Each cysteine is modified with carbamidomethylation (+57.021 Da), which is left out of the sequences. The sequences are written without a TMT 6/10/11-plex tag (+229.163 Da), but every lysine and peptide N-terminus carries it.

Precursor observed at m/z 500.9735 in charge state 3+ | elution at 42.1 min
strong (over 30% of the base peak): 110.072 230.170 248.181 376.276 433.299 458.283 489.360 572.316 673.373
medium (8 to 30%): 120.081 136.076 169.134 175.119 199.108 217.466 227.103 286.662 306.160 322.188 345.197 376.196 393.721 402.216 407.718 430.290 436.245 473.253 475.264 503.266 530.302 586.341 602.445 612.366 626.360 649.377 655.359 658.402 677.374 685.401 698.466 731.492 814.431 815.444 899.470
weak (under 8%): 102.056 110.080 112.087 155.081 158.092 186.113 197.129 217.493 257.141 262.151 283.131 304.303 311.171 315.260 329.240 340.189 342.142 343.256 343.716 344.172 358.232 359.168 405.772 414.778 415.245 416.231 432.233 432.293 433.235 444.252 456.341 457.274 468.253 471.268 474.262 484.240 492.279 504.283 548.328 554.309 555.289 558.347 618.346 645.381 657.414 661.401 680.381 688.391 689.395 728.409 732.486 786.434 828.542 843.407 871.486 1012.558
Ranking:
* QDLSPELLK, 99%
Formula: C62[13C]8H119N13[15N]2O20
Theoretical neutral mass: 1499.8965 Da
Error: +1.5 ppm
Matched intensity: 30%
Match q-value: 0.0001
Residues the ladder does not order: none
Peak annotations: 376.28 (y1), 489.36 (y2), 602.45 (y3), 731.49 (y4), 828.54 (y5), 414.78 (y5²⁺), 458.28 (y6²⁺), 358.23 (b1), 473.25 (b2), 586.34 (b3), 673.37 (b4), 899.47 (b6), 1012.56 (b7), 405.77 (y5-H2O²⁺), 655.36 (b4-H2O), 558.35 (a3), 645.38 (a4), 340.19 (int PEL), 102.06 (imm(E)), 230.17 (tag ion)

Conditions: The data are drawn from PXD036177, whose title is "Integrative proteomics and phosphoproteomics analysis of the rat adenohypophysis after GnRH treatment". The sample originates from Rattus norvegicus. Proteolysis: trypsin. The fragmentation method was HCD, and the measurements were made on Q Exactive HF.